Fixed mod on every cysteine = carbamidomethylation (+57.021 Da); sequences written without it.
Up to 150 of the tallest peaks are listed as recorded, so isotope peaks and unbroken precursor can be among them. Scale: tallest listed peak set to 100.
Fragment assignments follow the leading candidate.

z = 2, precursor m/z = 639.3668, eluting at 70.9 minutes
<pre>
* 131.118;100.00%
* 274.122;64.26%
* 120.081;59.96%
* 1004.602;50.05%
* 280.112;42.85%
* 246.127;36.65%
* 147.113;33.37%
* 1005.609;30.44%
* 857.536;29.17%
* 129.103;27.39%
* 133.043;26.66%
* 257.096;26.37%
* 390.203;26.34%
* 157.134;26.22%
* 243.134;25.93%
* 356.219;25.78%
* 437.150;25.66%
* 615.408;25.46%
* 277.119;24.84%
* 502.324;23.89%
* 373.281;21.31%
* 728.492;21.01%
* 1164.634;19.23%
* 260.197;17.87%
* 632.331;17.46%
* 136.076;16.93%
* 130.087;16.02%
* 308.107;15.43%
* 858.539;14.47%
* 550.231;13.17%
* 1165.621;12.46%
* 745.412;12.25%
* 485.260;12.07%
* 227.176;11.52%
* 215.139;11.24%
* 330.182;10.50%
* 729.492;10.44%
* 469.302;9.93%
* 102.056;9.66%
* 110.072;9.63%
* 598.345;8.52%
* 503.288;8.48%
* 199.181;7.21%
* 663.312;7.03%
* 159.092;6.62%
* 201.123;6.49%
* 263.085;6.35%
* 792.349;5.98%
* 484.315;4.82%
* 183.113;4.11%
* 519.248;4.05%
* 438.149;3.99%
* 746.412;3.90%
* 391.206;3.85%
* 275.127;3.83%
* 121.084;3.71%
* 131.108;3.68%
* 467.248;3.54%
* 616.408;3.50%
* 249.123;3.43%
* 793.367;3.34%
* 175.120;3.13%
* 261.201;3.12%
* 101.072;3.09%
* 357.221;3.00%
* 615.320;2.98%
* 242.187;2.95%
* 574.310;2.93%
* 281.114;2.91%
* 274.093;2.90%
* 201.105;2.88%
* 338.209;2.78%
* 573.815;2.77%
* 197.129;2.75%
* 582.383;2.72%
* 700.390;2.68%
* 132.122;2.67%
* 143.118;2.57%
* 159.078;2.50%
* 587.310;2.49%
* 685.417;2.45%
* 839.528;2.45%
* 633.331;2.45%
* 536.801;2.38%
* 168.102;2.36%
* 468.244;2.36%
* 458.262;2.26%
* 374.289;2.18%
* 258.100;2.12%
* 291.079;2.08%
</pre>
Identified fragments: 274.122 b2, 120.081 Imm-F, 1004.602 y8, 280.112 int CF-CO, 246.127 a2, 147.113 y1, 1005.609 y8 13C, 857.536 y7, 129.103 y1-H2O, 133.043 Imm-C(cam), 390.203 int FEL, 243.134 int EL, 356.219 int ELL, 437.150 int CFE, 615.408 y5, 277.119 int FE, 502.324 y4, 373.281 y3, 728.492 y6, 1164.634 y9, 260.197 y2, 130.087 y1-NH3, 308.107 int CF, 858.539 y7 13C, 550.231 b4, 485.260 int ELLE, 227.176 int LL, 215.139 int EL-CO, 729.492 y6 13C, 469.302 int LLEL, 102.056 Imm-E, 503.288 int FELL, 199.181 int LL-CO, 663.312 b5, 484.315 y4-H2O, 391.206 int FEL 13C, 275.127 b2 13C, 121.084 Imm-F 13C, 616.408 y5 13C, 249.123 int FE-CO, 261.201 y2 13C, 357.221 int ELL 13C, 242.187 y2-H2O, 574.310 y9-NH3^2+, 281.114 int CF-CO 13C, 338.209 int ELL-H2O, 573.815 y9-H2O^2+, 839.528 y7-H2O
Likeliest peptide: ICFELLELLK
Confidence: firm, 99%
PTMs: only the fixed ones; Precursor error: +7.0 ppm; Explained intensity: 71%; Backbone bonds with an ion: 9 of 9; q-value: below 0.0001; Taxon: Mus musculus; Precursor neutral mass: 1276.719 Da; Residues the ladder does not order: none

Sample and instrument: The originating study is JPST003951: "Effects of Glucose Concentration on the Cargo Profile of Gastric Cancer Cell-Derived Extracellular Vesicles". The sample was sourced from Mus musculus. Experimental condition: strain: GAN-KP gastric cancer cells; material: extracellular vesicles from conditioned medium. Cleaved with trypsin. The measurements were made on Q Exactive.